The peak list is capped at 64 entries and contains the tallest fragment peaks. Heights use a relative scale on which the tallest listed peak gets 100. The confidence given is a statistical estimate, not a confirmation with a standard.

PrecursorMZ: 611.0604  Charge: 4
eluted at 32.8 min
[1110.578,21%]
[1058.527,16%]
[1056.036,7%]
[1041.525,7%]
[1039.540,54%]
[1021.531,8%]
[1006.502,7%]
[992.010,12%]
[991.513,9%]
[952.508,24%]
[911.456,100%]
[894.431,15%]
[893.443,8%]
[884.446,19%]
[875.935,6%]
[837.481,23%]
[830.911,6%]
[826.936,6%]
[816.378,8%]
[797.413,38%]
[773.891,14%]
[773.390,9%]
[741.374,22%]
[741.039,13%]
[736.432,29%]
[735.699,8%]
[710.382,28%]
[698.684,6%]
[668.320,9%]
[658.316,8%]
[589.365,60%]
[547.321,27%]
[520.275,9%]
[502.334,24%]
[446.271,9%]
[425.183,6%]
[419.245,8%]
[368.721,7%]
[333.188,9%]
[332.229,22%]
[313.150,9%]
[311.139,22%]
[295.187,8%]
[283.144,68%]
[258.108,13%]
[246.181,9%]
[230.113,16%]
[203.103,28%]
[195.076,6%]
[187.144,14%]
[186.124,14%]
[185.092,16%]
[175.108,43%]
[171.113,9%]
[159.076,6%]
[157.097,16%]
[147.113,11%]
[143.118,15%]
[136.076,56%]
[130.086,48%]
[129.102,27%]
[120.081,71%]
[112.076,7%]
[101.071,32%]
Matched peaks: 147.113 is y1 +K, 332.229 is y3 +GK, 502.334 is y5 +GI, 589.365 is y6 +S, 295.187 is y6++, 736.432 is y7 +F, 368.721 is y7++, 837.481 is y8 +T, 419.245 is y8++, 952.508 is y9 +D, 1039.540 is y10 +S, 520.275 is y10++, 1110.578 is y11 +A, 826.936 is y16++, 884.446 is y17++ +D, 991.513 is y19++ +TI, 1056.036 is y20++ +E, 203.103 is b2 +TT, 129.102 is y1-H2O, 130.086 is y1-NH3, 1021.531 is y10-H2O, 875.935 is y17-NH3++, 185.092 is b2-H2O, 313.150 is b3-H2O, 175.108 is a2, 143.118 is int(GI-CO), 159.076 is int(AS), 171.113 is int(GI), 186.124 is int(GK), 230.113 is int(TQ), 258.108 is int(QE), 101.071 is imm(Q), 120.081 is imm(F), 992.010 is y19++ M+1
Peptide call: TTQETIDKTANQASDTFSGIGKK 99%
Mods: none
Error: +1.8 ppm
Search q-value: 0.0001
From protein: Adipogenesis regulatory factor (ADIRF, Q15847)

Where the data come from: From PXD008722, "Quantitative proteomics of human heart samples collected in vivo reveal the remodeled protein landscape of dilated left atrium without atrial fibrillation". Biological source: Homo sapiens. Experimental condition: material: right atrium biopsy; clinical group: mitral valve regurgitation; fraction: 5. Proteolysis: trypsin. Note that the data were acquired on Q Exactive with HCD fragmentation.